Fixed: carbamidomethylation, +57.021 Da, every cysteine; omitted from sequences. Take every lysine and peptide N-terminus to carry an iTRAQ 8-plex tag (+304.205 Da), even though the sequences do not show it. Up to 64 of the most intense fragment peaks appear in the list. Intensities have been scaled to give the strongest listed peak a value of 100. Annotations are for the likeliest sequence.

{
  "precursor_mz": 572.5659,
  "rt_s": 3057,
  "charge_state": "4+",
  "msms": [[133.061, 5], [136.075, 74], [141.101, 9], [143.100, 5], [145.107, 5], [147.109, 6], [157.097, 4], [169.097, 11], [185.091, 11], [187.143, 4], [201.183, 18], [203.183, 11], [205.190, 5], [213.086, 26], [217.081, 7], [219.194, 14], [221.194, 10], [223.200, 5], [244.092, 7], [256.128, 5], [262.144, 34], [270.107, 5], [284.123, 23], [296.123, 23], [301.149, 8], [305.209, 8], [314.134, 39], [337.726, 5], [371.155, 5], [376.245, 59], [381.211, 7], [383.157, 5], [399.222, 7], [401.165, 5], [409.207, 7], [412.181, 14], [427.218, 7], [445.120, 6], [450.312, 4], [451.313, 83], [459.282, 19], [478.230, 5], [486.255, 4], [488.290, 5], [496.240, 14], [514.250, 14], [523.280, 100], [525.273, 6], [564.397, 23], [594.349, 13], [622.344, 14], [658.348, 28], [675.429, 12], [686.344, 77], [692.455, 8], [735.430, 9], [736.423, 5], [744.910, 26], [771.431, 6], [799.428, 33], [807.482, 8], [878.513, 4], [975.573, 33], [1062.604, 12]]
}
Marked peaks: 451.31: y1, 564.40: y2, 692.46: y3, 807.48: y4, 878.51: y5, 975.57: y6, 488.29: y6^2, 1062.60: y7, 744.91: y11^2, 376.25: b1, 523.28: b2, 686.34: b3, 799.43: b4, 675.43: y3-NH3, 459.28: b2-CH4SO, 622.34: b3-CH4SO, 735.43: b4-CH4SO, 658.35: a3, 771.43: a4, 141.10: int PA-CO, 157.10: int SP-CO, 169.10: int PA, 185.09: int SP, 213.09: int PD, 217.08: int DT, 244.09: int DQ, 256.13: int SPA, 284.12: int PAD, 296.12: int PDT-H2O, 314.13: int PDT, 371.16: int SPAD, 399.22: int TLSP, 412.18: int PADQ, 427.22: int LPDT, 514.25: int PDTLS, 136.08: imm Y, 305.21: whole tag, 736.42: b4-CH4SO isotope
Shortlist:
* AM(ox)YLPDTLSPADQLK - 99%
Elemental formula: C88[13C]14H167N23[15N]2O31S | Monoisotopic mass: 2286.2391 Da | Error: -2.0 ppm | Explained intensity: 80% | Backbone bonds with an ion: 11 of 14 | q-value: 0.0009 | Source protein: Mitochondrial proton/calcium exchanger protein (Letm1, Q5XIN6) | Order not fixed by the main ion series: P5-L8

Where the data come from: Sample origin: Rattus rattus. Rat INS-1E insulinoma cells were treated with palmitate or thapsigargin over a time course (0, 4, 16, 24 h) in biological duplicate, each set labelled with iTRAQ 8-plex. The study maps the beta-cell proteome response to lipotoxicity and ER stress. Sample details: material: INS-1E insulinoma cells; strain: INS-1E. Proteins were subjected to digestion with trypsin. Acquisition: HCD on LTQ Orbitrap Velos.